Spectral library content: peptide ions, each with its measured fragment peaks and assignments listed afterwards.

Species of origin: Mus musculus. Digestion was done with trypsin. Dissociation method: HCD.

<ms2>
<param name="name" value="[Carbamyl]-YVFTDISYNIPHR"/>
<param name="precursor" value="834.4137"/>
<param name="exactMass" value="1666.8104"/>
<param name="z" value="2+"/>
<masses>110.072 120.081 129.103 136.076 141.103 154.123 171.150 175.119 179.082 186.124 199.181 201.088 207.077 209.104 213.087 219.149 227.175 235.145 245.096 247.145 263.139 278.150 298.212 306.145 314.171 346.140 364.151 392.204 409.231 427.256 445.208 447.227 453.214 456.257 457.157 463.221 522.315 536.251 636.360 794.463 798.432 799.419 810.479 811.485 869.423 882.500 886.454 923.564 924.575 999.538 1026.521 1069.574 1114.567 1125.592 1126.595 1127.596 1139.707 1215.614 1240.678 1254.733 1362.682 1369.723 1440.755 1498.800</masses>
<heights>11 28 11 26 5 10 4 24 48 5 20 5 100 4 12 4 17 6 12 4 5 4 5 60 11 11 12 10 70 4 4 21 14 9 5 10 5 6 13 5 12 27 4 5 4 4 78 4 13 43 6 5 56 11 27 35 4 50 13 4 53 4 13 9</heights>
<ion>"Imm-H" "Imm-F" "" "Imm-Y" "" "" "" "y(1)" "a(1)" "" "" "" "b(1)" "" "" "int. VF-CO" "" "" "" "int. VF" "" "a(2)" "" "b(2)" "" "int. FTD-H2O" "int. FTD" "y(3)-NH3" "y(3)" "" "" "" "b(3)" "" "" "int. VFTD" "y(4)" "b(4)-H2O" "y(5)" "" "" "y(6)" "" "" "y(7)-NH3" "" "y(7)" "" "" "y(8)" "" "" "y(9)" "" "" "" "" "y(10)" "" "" "y(11)" "" "" ""</ion>
</ms2>
Probability: 90%

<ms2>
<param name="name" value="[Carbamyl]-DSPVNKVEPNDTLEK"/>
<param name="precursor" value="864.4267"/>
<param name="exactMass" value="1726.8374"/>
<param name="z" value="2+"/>
<masses>100.464 129.102 130.086 147.113 169.134 171.804 197.128 216.098 243.145 258.145 276.155 284.160 311.171 325.113 327.129 343.125 389.239 422.240 428.178 438.235 439.265 471.256 490.288 538.336 625.365 667.378 670.307 741.893 752.390 754.409 766.370 783.398 785.410 816.410 842.925 912.444 927.445 928.435 945.452 1044.518 1172.610 1286.663</masses>
<heights>6 11 11 26 7 5 8 31 28 30 30 6 21 23 8 8 11 7 9 7 11 6 24 6 6 8 7 9 7 8 7 23 30 100 23 32 17 7 52 70 18 35</heights>
<ion>"" "y(1)-H2O" "y(1)-NH3" "y(1)" "int. PV-CO" "" "int. PV" "" "int. NK" "y(2)-H2O" "y(2)" "int. SPV" "int. PVN" "b(3)-H2O" "int. PND" "b(3)" "y(3)" "" "int. PNDT" "" "int. PVNK" "int. NKVE" "y(4)" "int. PVNKV" "" "int. PVNKVE" "b(12)^2" "y(13)^2" "" "" "b(7)-NH3" "b(7)" "y(14)^2" "y(7)" "" "b(8)" "y(8)-H2O" "" "y(8)" "y(9)" "y(10)" "y(11)"</ion>
</ms2>
Probability: 90%

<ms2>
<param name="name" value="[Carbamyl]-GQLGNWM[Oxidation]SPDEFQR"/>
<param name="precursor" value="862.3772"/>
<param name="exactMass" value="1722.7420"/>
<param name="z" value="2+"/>
<masses>100.465 101.035 101.071 102.055 104.053 110.072 118.061 118.436 120.081 129.066 129.102 136.076 147.113 154.123 157.097 159.092 171.149 172.071 175.119 185.165 186.087 190.054 201.099 214.119 226.276 227.176 229.093 270.182 287.098 297.156 303.177 313.249 314.183 327.226 339.167 342.177 383.265 399.197 450.246 489.266 579.290 699.323 754.458 791.368 798.420 829.329 860.390 878.401 957.504 961.440 967.473 1025.440 1054.504 1147.516 1211.521 1242.583 1261.560 1318.578 1325.553 1341.651 1365.555 1379.675 1382.579 1486.741</masses>
<heights>5 6 18 6 8 6 8 5 21 5 15 8 5 29 26 6 46 5 33 5 37 8 7 6 6 5 90 29 20 7 14 27 5 13 7 31 15 9 19 5 28 19 6 65 7 5 6 100 7 40 8 44 6 28 25 15 5 47 9 19 6 6 31 6</heights>
<ion>"" "b(1)" "Imm-Q" "Imm-E" "Imm-M" "" "" "" "Imm-F" "" "" "" "" "" "" "Imm-W" "" "int. GN" "y(1)" "" "" "" "a(2)" "" "" "" "b(2)" "" "" "" "y(2)" "" "a(3)" "" "" "b(3)" "" "b(4)" "y(3)" "" "y(4)" "b(6)" "" "y(6)" "" "b(7)-NH3" "y(7)-H2O" "y(7)" "" "y(8)-CH4SO" "" "y(8)" "" "y(9)-CH4SO" "y(9)" "" "y(10)-CH4SO" "y(11)-CH4SO" "y(10)" "" "y(11)-NH3" "" "y(11)" ""</ion>
</ms2>
Probability: 85%

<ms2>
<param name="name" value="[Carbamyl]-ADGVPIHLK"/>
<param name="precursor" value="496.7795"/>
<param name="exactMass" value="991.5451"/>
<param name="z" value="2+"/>
<masses>102.055 110.072 115.050 120.081 129.102 130.086 136.076 138.066 141.066 147.113 159.076 173.055 183.149 187.071 223.156 226.118 226.245 230.077 244.093 244.129 251.150 253.166 260.197 261.135 269.160 276.169 279.145 287.098 294.181 297.156 304.200 312.228 315.166 340.161 348.203 358.173 369.260 386.167 392.229 397.256 433.293 461.287 479.297 479.359 510.340 520.324 589.381 607.392 608.344 617.377 619.319 625.330 630.354 679.887 706.463 724.397 763.483 835.461 837.483 852.492 867.456 878.509 938.530 966.523</masses>
<heights>5 22 27 28 40 16 2 4 1 18 2 4 8 10 6 4 2 55 24 5 18 1 6 1 1 2 12 84 11 15 8 5 5 4 32 3 2 4 19 37 6 17 4 4 5 5 6 100 2 2 4 2 3 5 2 3 13 2 2 3 7 10 4 12</heights>
<ion>"" "Imm-H" "b(1)" "" "y(1)-H2O" "y(1)-NH3" "" "" "" "y(1)" "" "int. DG" "" "" "int. IH-CO" "" "" "b(2)" "" "" "int. IH" "" "y(2)" "" "" "" "" "b(3)" "" "" "y(5)^2" "" "" "" "int. PIH" "a(4)" "" "b(4)" "" "y(3)" "" "int. PIHL" "" "" "y(4)" "" "" "y(5)" "" "" "" "" "" "" "y(6)" "" "y(7)" "" "" "" "" "y(8)" "" ""</ion>
</ms2>
Probability: 90%